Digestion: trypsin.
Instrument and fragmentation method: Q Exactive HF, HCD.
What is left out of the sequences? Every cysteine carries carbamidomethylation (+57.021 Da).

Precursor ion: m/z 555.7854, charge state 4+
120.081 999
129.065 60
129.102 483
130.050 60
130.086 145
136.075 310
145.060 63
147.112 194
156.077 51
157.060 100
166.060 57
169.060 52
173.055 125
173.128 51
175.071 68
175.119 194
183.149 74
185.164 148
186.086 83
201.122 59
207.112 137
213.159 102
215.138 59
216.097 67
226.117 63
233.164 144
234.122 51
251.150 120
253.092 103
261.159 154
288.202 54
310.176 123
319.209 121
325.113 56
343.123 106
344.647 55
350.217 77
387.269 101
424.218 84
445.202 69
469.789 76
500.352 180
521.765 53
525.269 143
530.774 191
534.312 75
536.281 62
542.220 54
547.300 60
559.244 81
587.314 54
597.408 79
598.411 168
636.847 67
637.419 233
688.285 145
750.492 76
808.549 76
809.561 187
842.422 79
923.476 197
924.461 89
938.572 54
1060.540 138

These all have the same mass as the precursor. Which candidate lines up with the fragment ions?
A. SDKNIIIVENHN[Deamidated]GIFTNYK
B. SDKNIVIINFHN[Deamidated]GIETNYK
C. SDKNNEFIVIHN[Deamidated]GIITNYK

Select C (SDKNNEFIVIHN[Deamidated]GIITNYK). Totals of matched b and y ions: 5 for A, 5 for B and 13 for C.

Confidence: 95%
Fragment matches:
* 120.08 = immonium F
* 129.10 = y1-H2O
* 130.09 = y1-NH3
* 136.08 = immonium Y
* 145.06 = internal-N[Deamidated]G-CO
* 147.11 = y1
* 173.06 = internal-N[Deamidated]G
* 175.07 = a2
* 185.16 = internal-IV-CO
* 213.16 = internal-IV
* 215.14 = internal-IT
* 216.10 = internal-TN
* 233.16 = internal-FI-CO
* 251.15 = internal-IH
* 253.09 = internal-HN[Deamidated]
* 261.16 = internal-FI
* 310.18 = y2
* 344.65 = b6 2+
* 350.22 = internal-VIH
* 424.22 = y3
* 445.20 = b4
* 521.77 = y9-H2O 2+
* 525.27 = y4
* 530.77 = y9 2+
* 542.22 = b5-NH3
* 559.24 = b5
* 587.31 = y10 2+
* 636.85 = y11 2+
* 688.29 = b6
* 923.48 = y8
* 1060.54 = y9